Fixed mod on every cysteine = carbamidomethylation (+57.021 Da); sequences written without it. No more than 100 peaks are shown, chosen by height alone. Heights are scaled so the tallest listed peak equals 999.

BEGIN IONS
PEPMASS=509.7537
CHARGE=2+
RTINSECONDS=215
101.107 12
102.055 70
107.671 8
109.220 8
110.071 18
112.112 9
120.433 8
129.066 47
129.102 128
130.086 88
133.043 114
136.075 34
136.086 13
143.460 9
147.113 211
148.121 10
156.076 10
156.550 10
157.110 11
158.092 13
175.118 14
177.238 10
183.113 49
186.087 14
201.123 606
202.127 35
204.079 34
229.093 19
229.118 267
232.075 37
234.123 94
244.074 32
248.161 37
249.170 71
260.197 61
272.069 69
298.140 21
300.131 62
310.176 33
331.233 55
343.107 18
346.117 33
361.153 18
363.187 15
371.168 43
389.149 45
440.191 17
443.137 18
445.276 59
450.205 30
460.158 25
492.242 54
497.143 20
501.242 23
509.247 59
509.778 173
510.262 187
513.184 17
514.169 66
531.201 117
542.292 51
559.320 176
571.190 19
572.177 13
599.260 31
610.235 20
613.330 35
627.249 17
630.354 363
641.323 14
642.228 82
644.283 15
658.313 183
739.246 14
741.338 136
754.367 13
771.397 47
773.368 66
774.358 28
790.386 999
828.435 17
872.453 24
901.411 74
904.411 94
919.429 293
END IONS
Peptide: VECANNALK
Conf.: confident, 99%
Elemental formula: C41H71N13O15S | Calculated monoisotopic mass: 1017.4913 Da | Precursor error: +1.5 ppm | Intensity explained: 65% | Backbone bonds with an ion: 8 of 8 | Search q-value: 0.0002 | Observed mass: 1017.493 Da
Annotated peaks: imm(K) (101.11) | imm(E) (102.06) | y(1)-H2O (129.10) | y(1)-NH3 (130.09) | imm(C(cam)) (133.04) | y(1) (147.11) | internal-AN-CO (158.09) | internal-AN (186.09) | a(2) (201.12) | a(2) isotope (202.13) | internal-CA-CO (204.08) | internal-NN (229.09) | b(2) (229.12) | internal-CA (232.08) | y(2) (260.20) | internal-ANN (300.13) | y(3) (331.23) | internal-CAN (346.12) | a(3) (361.15) | internal-ANNA (371.17) | b(3) (389.15) | y(4) (445.28) | internal-CANN (460.16) | precursor-NH3^2 (501.24) | y(5)-NH3 (542.29) | y(5) (559.32) | y(6)-NH3 (613.33) | y(6) (630.35) | y(7)-NH3 (773.37) | y(7) (790.39) | y(8)-H2O (901.41) | y(8) (919.43)

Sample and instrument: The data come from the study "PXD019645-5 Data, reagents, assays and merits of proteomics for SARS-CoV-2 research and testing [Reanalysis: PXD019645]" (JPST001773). The digest was prepared with trypsin. Acquisition was done on Orbitrap Fusion Lumos.